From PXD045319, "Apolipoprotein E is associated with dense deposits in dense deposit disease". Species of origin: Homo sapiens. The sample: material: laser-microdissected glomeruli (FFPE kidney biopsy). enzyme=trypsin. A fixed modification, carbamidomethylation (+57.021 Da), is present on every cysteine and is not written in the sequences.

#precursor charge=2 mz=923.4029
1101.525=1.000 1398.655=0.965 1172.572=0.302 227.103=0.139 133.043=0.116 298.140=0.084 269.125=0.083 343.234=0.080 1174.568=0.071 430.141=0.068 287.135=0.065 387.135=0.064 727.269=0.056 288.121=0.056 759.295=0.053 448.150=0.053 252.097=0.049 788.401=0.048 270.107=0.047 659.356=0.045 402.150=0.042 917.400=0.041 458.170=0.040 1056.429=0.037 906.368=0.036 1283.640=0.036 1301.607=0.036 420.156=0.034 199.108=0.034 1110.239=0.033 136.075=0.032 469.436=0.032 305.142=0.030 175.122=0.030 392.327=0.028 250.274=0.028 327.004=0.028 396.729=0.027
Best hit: EGTCPEAPTDECK(+27.99)PVK
Conf.: probable, 90%
Calculated mass: 1844.7921 Da
Precursor mass error: -0.4 ppm
Backbone bonds with an ion: 8 of 15
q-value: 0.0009
From protein: Serotransferrin (TF, P02787)
Location: 347-362
Precursor neutral mass: 1844.791 Da
Order taken from the database: E1-T3, P8-D10, C12-K13, P14-K16
Identified fragments: 343.23 is y(3) | 659.36 is y(5) | 788.40 is y(6) | 1101.53 is y(9) | 1172.57 is y(10) | 1301.61 is y(11) | 1398.66 is y(12) | 288.12 is b(3) | 448.15 is b(4) | 270.11 is b(3)-H2O | 430.14 is b(4)-H2O | 727.27 is b(7)-H2O | 420.16 is a(4) | 199.11 is int. PT | 227.10 is int. PE | 298.14 is int. PEA | 387.14 is int. CPE | 458.17 is int. CPEA | 759.30 is int. PTDECK(+27.99) | 133.04 is immonium C(cam)